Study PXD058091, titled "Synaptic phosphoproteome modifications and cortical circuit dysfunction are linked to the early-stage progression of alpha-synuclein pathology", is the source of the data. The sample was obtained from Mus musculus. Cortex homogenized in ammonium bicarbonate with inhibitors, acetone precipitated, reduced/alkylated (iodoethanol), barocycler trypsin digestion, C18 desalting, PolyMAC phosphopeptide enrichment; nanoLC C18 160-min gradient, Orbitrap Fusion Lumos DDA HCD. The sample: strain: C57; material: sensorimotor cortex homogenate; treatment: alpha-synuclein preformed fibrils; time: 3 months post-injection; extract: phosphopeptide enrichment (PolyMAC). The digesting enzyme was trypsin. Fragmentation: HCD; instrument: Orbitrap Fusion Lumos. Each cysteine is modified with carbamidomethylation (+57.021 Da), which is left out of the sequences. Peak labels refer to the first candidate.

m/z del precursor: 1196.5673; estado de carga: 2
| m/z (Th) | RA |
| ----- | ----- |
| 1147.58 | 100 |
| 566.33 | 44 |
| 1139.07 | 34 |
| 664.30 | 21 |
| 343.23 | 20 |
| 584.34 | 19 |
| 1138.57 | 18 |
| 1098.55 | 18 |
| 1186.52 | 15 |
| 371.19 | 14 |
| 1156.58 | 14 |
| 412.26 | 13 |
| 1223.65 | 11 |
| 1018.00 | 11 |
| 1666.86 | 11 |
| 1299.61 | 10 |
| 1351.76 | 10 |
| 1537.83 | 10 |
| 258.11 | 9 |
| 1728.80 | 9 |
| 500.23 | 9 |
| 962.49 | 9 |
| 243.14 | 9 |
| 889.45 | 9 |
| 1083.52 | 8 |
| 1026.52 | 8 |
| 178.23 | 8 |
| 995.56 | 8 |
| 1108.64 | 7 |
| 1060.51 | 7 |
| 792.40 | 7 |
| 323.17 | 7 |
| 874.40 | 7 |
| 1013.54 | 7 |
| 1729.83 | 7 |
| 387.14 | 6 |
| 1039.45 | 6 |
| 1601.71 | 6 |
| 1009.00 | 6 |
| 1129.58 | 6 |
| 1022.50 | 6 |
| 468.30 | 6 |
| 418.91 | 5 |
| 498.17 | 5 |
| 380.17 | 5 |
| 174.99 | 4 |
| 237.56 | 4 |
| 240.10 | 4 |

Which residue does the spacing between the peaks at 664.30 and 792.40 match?
A residue mass of 128.09, that of lysine (K), matches the observed gap of 128.10.

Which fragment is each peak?
343.23 -> y3 +PVK, 664.30 -> y6 +PGS[Phospho], 792.40 -> y7 +K, 1022.50 -> y9 +TE, 243.14 -> b2 +LE, 371.19 -> b3 +Q, 500.23 -> b4 +E, 1186.52 -> b10, 1299.61 -> b11 +I, 1728.80 -> b15, 412.26 -> y4-H3PO4, 566.33 -> y6-H3PO4, 995.56 -> y10-H3PO4, 1108.64 -> y11-H3PO4, 1223.65 -> y12-H3PO4, 1351.76 -> y13-H3PO4, 1537.83 -> y15-H3PO4, 1666.86 -> y16-H3PO4, 874.40 -> y16-NH3^2, 962.49 -> y18-H3PO4^2, 1026.52 -> y19-H3PO4^2, 1147.58 -> parent-H3PO4^2, 240.10 -> internal-EQ-H2O, 258.11 -> internal-EQ

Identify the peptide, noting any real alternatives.
LEQEQEGEKDIATEKPGS[Phospho]PVK, firm

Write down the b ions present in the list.
b2, b3, b4, b10, b11 and b15.

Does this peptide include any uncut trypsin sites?
1 left uncut: after K9.